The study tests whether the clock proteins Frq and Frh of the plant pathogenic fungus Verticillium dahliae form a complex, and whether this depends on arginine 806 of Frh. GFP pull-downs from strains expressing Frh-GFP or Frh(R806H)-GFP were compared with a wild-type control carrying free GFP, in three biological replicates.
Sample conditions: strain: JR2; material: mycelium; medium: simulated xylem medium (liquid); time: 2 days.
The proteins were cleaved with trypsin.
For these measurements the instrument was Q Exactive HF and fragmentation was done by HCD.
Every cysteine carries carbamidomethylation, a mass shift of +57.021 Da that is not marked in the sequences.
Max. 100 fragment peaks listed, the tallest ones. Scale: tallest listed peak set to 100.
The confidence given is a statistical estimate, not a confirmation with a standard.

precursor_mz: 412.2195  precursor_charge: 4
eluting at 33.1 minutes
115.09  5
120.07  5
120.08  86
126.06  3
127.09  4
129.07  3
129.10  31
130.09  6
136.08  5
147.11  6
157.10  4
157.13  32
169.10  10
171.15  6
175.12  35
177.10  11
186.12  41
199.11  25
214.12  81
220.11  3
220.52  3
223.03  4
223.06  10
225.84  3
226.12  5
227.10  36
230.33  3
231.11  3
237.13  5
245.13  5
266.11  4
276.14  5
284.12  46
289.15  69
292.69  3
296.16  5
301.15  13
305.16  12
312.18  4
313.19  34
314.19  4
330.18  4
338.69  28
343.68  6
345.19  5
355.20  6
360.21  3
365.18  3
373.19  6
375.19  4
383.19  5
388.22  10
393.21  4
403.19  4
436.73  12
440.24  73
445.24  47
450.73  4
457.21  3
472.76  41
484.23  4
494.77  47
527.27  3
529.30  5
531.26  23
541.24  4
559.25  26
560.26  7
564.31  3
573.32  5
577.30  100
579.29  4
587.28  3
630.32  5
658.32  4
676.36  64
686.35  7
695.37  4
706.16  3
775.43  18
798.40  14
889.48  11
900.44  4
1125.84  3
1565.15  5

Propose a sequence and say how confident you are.
1. AGFPEGVVNVVHGAHR: 0.99

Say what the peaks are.
577.30: y5 | 120.08: immonium F | 214.12: internal VN | 440.24: y4 | 289.15: y5++ | 676.36: y6 | 445.24: y8++ | 494.77: y9++ | 284.12: internal PEG | 186.12: internal VN-CO | 227.10: internal PE | 175.12: y1 | 313.19: internal VVN | 129.10: internal GV-CO | 338.69: y6++ | 559.25: b6 | 199.11: internal PE-CO | 531.26: a6 | 775.43: y7 | 436.73: y8-NH3++ | 889.48: y8 | 388.22: y7++ | 373.19: b4 | 383.19: internal PEGV | 345.19: a4 | 237.13: internal VH | 245.13: internal FP | 276.14: b3 | 630.32: a7 | 266.11: internal PEG-H2O | 541.24: b6-H2O | 658.32: b7 | 330.18: y9+++ | 403.19: internal HGAH | 312.18: y2 | 157.10: internal GV | 564.31: y11-NH3++ | 129.07: b2